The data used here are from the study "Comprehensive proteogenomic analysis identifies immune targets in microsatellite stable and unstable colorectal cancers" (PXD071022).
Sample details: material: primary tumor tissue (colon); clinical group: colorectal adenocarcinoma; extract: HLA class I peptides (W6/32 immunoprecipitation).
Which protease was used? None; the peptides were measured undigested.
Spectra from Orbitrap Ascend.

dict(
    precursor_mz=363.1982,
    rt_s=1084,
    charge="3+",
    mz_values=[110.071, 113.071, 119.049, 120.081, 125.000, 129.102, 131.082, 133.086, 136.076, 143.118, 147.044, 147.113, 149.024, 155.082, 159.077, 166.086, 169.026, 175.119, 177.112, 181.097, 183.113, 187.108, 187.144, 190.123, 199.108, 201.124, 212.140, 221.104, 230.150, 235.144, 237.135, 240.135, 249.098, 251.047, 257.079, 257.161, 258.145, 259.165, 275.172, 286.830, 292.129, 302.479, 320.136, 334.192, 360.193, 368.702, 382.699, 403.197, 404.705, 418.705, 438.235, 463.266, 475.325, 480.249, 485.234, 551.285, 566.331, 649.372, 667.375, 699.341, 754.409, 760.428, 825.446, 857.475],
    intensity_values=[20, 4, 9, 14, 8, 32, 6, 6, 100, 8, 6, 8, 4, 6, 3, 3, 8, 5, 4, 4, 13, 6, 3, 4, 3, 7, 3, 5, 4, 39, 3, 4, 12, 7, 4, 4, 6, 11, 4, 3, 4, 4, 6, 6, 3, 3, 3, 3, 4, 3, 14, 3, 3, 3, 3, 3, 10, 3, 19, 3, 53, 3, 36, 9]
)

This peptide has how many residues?
Residue count: 9.

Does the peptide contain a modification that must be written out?
None.

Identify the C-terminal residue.
K, lysine.

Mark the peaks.
| m/z | ion |
|---|---|
| 136.076 | immonium Y |
| 754.409 | y6 |
| 235.144 | a2 |
| 825.446 | y7 |
| 129.102 | y1-H2O |
| 667.375 | y5 |
| 438.235 | y3 |
| 566.331 | y4 |
| 147.113 | y1 |
| 258.145 | y2-NH3 |
| 131.082 | int(AS-CO) |
| 334.192 | y5 2+ |
| 275.172 | y2 |
| 230.150 | int(TK) |
| 257.161 | y2-H2O |
| 292.129 | int(YQ) |
| 212.140 | int(TK-H2O) |
| 403.197 | b4-H2O |
| 480.249 | int(STKY) |
| 159.077 | int(AS) |
| 649.372 | y5-H2O |
| 368.702 | y6-H2O 2+ |

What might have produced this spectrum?
YVASTKYQK (very high, 99%)

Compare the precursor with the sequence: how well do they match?
Since the calculated m/z is 363.1976, the error works out to +1.7 ppm.

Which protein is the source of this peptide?
Catenin alpha-1 (CTNNA1, P35221), residues 837 to 845 (other genes whose proteins hold it: 1).

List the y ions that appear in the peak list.
y1, y2, y3, y4, y5, y6 and y7.

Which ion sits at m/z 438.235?
For m/z 438.235, the assignment is y3: the last 3 residues (YQK), charge 1+.